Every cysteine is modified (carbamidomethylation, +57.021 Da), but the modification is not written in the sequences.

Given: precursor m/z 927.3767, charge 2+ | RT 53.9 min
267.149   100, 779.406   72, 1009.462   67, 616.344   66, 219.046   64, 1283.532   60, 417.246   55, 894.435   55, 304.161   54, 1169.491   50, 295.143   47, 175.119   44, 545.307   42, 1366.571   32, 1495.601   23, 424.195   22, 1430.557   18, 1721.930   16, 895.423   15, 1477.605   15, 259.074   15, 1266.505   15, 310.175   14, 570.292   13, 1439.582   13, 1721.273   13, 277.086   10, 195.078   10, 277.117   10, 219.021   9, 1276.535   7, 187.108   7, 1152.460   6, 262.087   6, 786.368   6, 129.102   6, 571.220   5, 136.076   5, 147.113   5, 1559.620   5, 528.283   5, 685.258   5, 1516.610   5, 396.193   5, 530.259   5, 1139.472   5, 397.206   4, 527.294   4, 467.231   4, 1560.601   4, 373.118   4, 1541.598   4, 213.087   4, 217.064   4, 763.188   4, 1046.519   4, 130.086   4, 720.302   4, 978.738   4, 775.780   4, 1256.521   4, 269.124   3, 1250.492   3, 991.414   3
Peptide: FFEM[Oxidation]NCDDYAQIER (very strong)
Modified residues: oxidation on M4
Molecular formula: C79H112N20O28S2
Theoretical neutral mass: 1852.7396 Da
Mass error: -0.4 ppm
Explained intensity: 74%
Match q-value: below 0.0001
Protein match: Ubiquinol-cytochrome c reductase complex assembly factor 1 (Uqcc1, Q9VRZ7)
Precursor neutral mass: 1852.739 Da
Order not shown by the fragments: none
Peak labels:
* 267.149 = a2+
* 779.406 = y6+
* 1009.462 = y8+
* 616.344 = y5+
* 1283.532 = y10+
* 417.246 = y3+
* 894.435 = y7+
* 304.161 = y2+
* 1169.491 = y9+
* 295.143 = b2+
* 175.119 = y1+
* 545.307 = y4+
* 1366.571 = y11-CH4SO+
* 424.195 = b3+
* 1430.557 = y11+
* 259.074 = int(EM[Oxidation]-H2O)
* 1266.505 = y10-NH3+
* 277.086 = int(EM[Oxidation])
* 277.117 = int(FE)
* 1152.460 = y9-NH3+
* 262.087 = int(M[Oxidation]N)
* 571.220 = b4+
* 136.076 = imm. Y
* 1559.620 = y12+
* 528.283 = y4-NH3+
* 685.258 = b5+
* 396.193 = a3+
* 527.294 = y4-H2O+
* 1541.598 = y12-H2O+

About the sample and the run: Taxon: Drosophila melanogaster. Conditions of this sample: material: flight muscle. Protein cleavage by trypsin. Fragmentation by HCD; spectra measured on Q Exactive HF.